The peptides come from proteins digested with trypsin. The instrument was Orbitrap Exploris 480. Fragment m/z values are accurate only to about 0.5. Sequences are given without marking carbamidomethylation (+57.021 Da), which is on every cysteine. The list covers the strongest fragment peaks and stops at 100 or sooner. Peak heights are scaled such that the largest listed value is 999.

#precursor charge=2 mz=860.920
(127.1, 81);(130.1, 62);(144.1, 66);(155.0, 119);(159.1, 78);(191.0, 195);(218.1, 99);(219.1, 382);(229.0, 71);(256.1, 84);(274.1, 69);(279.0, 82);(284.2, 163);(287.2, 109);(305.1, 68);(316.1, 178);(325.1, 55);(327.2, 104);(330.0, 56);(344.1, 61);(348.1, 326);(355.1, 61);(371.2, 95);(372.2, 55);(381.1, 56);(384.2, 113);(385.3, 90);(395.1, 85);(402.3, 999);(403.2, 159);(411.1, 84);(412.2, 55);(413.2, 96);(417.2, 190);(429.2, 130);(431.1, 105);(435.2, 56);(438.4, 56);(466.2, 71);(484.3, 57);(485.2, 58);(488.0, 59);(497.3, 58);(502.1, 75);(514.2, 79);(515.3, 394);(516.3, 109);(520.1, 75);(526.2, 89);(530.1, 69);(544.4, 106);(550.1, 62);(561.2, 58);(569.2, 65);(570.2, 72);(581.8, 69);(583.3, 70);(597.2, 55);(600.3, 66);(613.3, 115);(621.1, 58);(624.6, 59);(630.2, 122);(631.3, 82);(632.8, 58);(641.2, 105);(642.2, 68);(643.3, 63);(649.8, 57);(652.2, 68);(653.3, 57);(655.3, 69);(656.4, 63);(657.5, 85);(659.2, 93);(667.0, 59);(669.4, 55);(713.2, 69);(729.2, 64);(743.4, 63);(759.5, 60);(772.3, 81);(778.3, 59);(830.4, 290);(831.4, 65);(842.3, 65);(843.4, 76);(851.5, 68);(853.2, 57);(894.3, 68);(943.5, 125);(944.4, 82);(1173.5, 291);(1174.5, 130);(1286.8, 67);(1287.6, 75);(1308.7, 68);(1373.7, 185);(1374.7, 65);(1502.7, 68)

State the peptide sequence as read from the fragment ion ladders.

A precursor at m/z 860.920 with charge 2+ means a neutral mass of 1719.825 Da.

y ions, from the C-terminus, starting at water plus a proton (19.018):
y2 218.1: +199.1 = a gap, perhaps A + K/Q
y3 305.1: +87.0 = S
y4 402.3: +97.2 = P
y5 515.3: +113.0 = L/I
y6 630.2: +114.9 = D
y7 743.4: +113.2 = L/I
y8 830.4: +87.0 = S
y9 943.5: +113.1 = L/I
y11 1173.5: +230.0 = a gap, perhaps D + D, or E + T, or M + V
y13 1373.7: +200.2 = a gap, perhaps A + E, or L/I + S, or T + V
y14 1502.7: +129.0 = E
Gap between the last y ion and the whole peptide (MH+): 218.1 = a gap, perhaps A + F, or A + M(+15.99), or M + S

b ladder, read from the N-terminal end, beginning with a proton (1.007):
b2 219.1: +218.1 = a gap, perhaps A + F, or A + M(+15.99), or M + S
b3 348.1: +129.0 = E
b4 435.2: +87.1 = S
b ion 778.3: +343.1 = unidentified residues

Joining the ladders at b 435.2 and y 1173.5: 113.1 = L/I

So far the sequence reads (218.1 Da)ESL(230.0 Da)LSLDLPS(199.1 Da), with masses in place of the unread parts. Mass does not tell L from I, so L stands for either.

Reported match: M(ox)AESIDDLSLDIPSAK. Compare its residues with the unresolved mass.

M(ox)A weighs 218.073, for the gap of 218.1.
DD weighs 230.054, for the gap of 230.0.
AK weighs 199.132, for the gap of 199.1.
Whole peptide: calculated 1719.824 Da, measured 1719.825.

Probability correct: 99%
Identified fragments: 130.1 = y1-NH3 | 191.0 = a2 | 218.1 = y2 | 219.1 = b2 | 287.2 = y3-H2O | 305.1 = y3 | 330.0 = b3-H2O | 348.1 = b3 | 384.2 = y4-H2O | 402.3 = y4 | 403.2 = y4 iso1 | 417.2 = b4-H2O | 435.2 = b4 | 497.3 = y5-H2O | 515.3 = y5 | 516.3 = y5 iso1 | 520.1 = a5 | 530.1 = b5-H2O | 613.3 = y6-NH3 | 630.2 = y6 | 743.4 = y7 | 778.3 = b7 | 830.4 = y8 | 831.4 = y8 iso1 | 943.5 = y9 | 944.4 = y9 iso1 | 1173.5 = y11 | 1174.5 = y11 iso1 | 1373.7 = y13 | 1374.7 = y13 iso1 | 1502.7 = y14